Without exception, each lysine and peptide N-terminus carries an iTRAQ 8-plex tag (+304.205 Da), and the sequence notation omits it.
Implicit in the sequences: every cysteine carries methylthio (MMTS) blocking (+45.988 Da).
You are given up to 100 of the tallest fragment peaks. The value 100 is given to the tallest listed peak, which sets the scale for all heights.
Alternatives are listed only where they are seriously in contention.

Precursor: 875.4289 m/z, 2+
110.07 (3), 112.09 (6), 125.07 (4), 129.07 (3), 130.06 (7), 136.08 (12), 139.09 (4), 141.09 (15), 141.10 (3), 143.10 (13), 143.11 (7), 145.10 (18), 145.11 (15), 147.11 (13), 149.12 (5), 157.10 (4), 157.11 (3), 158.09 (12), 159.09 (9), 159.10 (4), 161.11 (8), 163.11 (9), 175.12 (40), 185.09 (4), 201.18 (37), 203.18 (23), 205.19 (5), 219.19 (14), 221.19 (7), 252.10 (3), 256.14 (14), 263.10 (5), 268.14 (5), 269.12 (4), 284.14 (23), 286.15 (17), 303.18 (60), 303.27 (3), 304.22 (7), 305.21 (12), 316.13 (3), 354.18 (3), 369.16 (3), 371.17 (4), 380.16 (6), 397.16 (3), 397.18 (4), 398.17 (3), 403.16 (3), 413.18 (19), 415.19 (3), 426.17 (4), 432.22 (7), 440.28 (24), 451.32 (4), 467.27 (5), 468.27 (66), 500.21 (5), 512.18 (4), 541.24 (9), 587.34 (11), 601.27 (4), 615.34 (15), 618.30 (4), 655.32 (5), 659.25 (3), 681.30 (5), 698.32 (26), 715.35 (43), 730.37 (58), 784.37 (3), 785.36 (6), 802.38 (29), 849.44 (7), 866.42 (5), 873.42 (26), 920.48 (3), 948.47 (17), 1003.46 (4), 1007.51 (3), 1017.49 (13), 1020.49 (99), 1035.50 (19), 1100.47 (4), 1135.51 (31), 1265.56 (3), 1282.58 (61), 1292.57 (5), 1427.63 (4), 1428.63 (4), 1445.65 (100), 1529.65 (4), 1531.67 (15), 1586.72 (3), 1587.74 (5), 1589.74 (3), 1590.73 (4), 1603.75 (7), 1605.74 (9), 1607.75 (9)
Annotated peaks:
| m/z | ion |
|---|---|
| 175.12 | y1 |
| 303.18 | y2 |
| 432.22 | y3 |
| 618.30 | y4 |
| 715.35 | y5 |
| 802.38 | y6 |
| 873.42 | y7 |
| 1020.49 | y8 |
| 1135.51 | y9 |
| 1282.58 | y10 |
| 468.27 | b1 |
| 615.34 | b2 |
| 730.37 | b3 |
| 948.47 | b5 |
| 1035.50 | b6 |
| 157.11 | y1-H2O |
| 158.09 | y1-NH3 |
| 286.15 | y2-NH3 |
| 415.19 | y3-NH3 |
| 601.27 | y4-NH3 |
| 698.32 | y5-NH3 |
| 784.37 | y6-H2O |
| 785.36 | y6-NH3 |
| 1003.46 | y8-NH3 |
| 1265.56 | y10-NH3 |
| 1017.49 | b6-H2O |
| 440.28 | a1 |
| 587.34 | a2 |
| 920.48 | a5 |
| 1007.51 | a6 |
| 866.42 | prec-H2O++ |
| 157.10 | int. SP-CO |
| 185.09 | int. SP |
| 256.14 | int. PW-CO |
| 263.10 | int. FD |
| 284.14 | int. PW |
| 316.13 | int. WE |
| 371.17 | int. SPW |
| 413.18 | int. PWE |
| 500.21 | int. SPWE |
| 541.24 | int. PWEQ |
| 112.09 | immonium R-NH3 |
| 136.08 | immonium Y |
| 159.09 | immonium W |
| 305.21 | intact tag |
Rank 1: YFDFASPWEQR
Reliability: 99%
Other candidates: none
Chemical formula: C76[13C]7H112N19[15N]O22; Theoretical neutral mass: 1748.8465 Da; Precursor mass error: -1.9 ppm; Matched intensity: 64%; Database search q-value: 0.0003; Measured neutral mass: 1748.843 Da

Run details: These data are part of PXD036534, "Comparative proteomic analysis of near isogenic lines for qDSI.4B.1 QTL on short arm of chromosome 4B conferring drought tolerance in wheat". Sample organism: Triticum aestivum. Near-isogenic wheat lines differing at the drought tolerance QTL qDSI.4B.1 on chromosome 4BS (tolerant versus susceptible isolines) were grown under well-watered or drought stress conditions, and flag leaves were sampled 7 days after anthesis. Leaf proteomes were compared by iTRAQ 8-plex labelling to find proteins behind the tolerance, with three biological replicates. Recorded for this sample: strain: near-isogenic line pair qDSI.4B.1-8; material: flag leaf; time: 7 days after anthesis; fraction: 8. The protease here was trypsin. The mass spectrometer used for acquisition was Q Exactive HF.